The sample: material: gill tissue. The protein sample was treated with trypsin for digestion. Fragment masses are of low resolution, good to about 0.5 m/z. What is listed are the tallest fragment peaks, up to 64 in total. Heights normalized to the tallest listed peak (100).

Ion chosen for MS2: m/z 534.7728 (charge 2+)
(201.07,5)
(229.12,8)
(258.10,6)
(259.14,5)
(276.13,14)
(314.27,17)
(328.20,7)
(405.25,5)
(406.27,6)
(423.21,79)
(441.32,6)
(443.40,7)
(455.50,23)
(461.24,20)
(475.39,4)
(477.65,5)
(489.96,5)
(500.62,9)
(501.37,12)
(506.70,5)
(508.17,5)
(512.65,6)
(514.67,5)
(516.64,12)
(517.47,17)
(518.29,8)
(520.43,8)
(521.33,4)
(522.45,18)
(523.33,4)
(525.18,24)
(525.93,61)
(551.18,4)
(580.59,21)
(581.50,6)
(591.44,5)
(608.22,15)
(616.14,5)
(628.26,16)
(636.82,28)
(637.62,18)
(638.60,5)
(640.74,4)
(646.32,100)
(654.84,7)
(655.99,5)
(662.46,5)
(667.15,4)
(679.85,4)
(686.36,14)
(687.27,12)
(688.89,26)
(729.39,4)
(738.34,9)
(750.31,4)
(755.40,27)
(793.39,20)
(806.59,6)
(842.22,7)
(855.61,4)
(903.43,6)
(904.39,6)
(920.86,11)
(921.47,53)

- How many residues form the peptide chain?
  9 amino acid residues.

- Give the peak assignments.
  y2 +QE at 276.13 | y3 +F at 423.21 | y4 +Q at 551.18 | y5 +G at 608.22 | y6 +F at 755.40 | b3 +LLS at 314.27 | b4 +F at 461.24 | b5 +G at 518.29 | b6 +Q at 646.32 | b7 +F at 793.39 | b8 +Q at 921.47 | y2-18 at 258.10 | y3-18 at 405.25 | y6-17 at 738.34 | b6-18 at 628.26 | b8-18 at 903.43 | precursor-18(2+) at 525.93

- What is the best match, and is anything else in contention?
  LLSFGQFQE - 99%

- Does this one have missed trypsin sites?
  No missed sites.

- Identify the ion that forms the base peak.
  For m/z 646.32, the assignment is b6: the first 6 residues (LLSFGQ), charge 1+.